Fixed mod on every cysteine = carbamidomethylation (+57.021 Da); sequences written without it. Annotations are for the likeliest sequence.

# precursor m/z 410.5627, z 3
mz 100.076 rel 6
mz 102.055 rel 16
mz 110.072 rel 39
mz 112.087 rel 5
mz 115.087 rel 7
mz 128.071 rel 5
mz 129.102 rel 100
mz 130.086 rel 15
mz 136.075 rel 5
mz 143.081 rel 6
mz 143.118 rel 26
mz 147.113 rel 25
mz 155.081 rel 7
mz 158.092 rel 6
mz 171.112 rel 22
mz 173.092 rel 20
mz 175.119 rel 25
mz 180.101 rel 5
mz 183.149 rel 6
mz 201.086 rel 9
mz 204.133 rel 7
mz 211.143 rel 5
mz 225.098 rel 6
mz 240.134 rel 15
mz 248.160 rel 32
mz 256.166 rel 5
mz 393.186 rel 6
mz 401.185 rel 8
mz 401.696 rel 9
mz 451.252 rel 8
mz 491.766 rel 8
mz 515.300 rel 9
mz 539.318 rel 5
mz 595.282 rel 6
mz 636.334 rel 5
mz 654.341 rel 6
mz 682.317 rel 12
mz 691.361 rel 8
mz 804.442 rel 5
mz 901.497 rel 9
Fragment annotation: 147.113 y1 +K, 248.160 y2 +T, 691.361 y6, 804.442 y7 +L, 901.497 y8 +P, 451.252 y8²⁺, 515.300 y9²⁺ +K, 201.086 b2 +AE, 539.318 b5 +KPL, 491.766 b9²⁺, 129.102 y1-H2O, 130.086 y1-NH3, 173.092 a2, 654.341 int PLAEKD, 102.055 immonium E
Call: AEKPLAEKDTK
Estimated confidence: 99%
Modifications: none
Theoretical neutral mass: 1228.6663 Da
Error: -0.0 ppm
Bonds covered: 6 of 10
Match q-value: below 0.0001
Precursor neutral mass: 1228.666 Da

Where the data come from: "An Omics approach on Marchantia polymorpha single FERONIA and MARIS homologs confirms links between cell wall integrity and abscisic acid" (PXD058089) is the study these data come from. The sample comes from Marchantia polymorpha. Conditions of this sample: run type: fraction series; material: thallus with rhizoids; pooled conditions: Tak-1, Tak-2, Mpfer-1, Mpmri-1; extract: strong cation exchange fractionation; fraction: SCX fraction 8. The protease here was trypsin. Data were collected with HCD fragmentation on Q Exactive Plus.